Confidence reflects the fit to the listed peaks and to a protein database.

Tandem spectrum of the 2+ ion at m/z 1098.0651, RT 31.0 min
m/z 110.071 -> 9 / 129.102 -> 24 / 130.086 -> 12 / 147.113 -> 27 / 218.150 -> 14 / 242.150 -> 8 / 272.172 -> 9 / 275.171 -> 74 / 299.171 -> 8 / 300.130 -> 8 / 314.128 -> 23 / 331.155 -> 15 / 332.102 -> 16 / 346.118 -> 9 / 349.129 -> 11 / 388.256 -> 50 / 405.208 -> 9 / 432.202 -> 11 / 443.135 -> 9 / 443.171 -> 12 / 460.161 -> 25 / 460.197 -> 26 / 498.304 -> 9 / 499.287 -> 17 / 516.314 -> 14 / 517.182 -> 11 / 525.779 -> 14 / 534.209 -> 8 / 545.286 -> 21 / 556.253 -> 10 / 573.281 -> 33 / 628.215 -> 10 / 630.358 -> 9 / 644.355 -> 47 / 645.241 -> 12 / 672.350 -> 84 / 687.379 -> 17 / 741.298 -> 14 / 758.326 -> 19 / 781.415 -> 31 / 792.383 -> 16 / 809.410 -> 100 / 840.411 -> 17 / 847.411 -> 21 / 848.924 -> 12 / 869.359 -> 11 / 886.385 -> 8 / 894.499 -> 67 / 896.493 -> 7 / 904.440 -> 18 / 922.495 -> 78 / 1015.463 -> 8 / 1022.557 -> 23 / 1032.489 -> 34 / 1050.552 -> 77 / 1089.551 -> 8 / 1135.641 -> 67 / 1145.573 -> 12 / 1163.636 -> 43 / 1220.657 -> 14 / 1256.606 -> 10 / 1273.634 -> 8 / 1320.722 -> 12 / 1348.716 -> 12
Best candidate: (+43.01)-MREIVHIQIGQC(+57.02)GNQIGAK, probability 99%
Bonds covered: 17 of 18
Source protein: Tubulin beta-1 chain (TUBB1, Q9H4B7)
Observed mass: 2194.116 Da
Order taken from the database: M1-R2
Peak annotations: [(110.071, "immonium H"), (129.102, "y1-H2O"), (130.086, "y1-NH3"), (147.113, "y1"), (218.150, "y2"), (242.150, "int(IQ)"), (275.171, "y3"), (299.171, "int(QIG)"), (300.130, "int(GNQ)"), (314.128, "b2-NH3"), (331.155, "b2"), (332.102, "int(C(+57.02)GN)"), (346.118, "int(GQC(+57.02))"), (388.256, "y4"), (432.202, "a3"), (443.171, "b3-NH3"), (460.161, "int(QC(+57.02)GN)"), (460.197, "b3"), (498.304, "int(REIV)"), (499.287, "y5-NH3"), (516.314, "y5"), (545.286, "a4"), (556.253, "b4-NH3"), (573.281, "b4"), (630.358, "y6"), (644.355, "a5"), (672.350, "b5"), (687.379, "y7"), (781.415, "a6"), (792.383, "b6-NH3"), (809.410, "b6"), (840.411, "b14(2+)"), (847.411, "y8"), (894.499, "a7"), (904.440, "b15(2+)"), (922.495, "b7"), (1015.463, "y10-NH3"), (1022.557, "a8"), (1032.489, "y10"), (1050.552, "b8"), (1089.551, "parent-NH3(2+)"), (1135.641, "a9"), (1145.573, "y11"), (1163.636, "b9"), (1220.657, "b10"), (1256.606, "y12-NH3"), (1273.634, "y12"), (1320.722, "a11"), (1348.716, "b11")]

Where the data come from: Source species: Homo sapiens. Conditions of this sample: clinical group: histologically normal; time: adult; material: platelets; extract: SDS-PAGE gel protein fractionation; method: gel fractionation, LTQ Orbitrap Velos; fraction: 27. Enzymatic digestion was performed using trypsin. These are HCD spectra.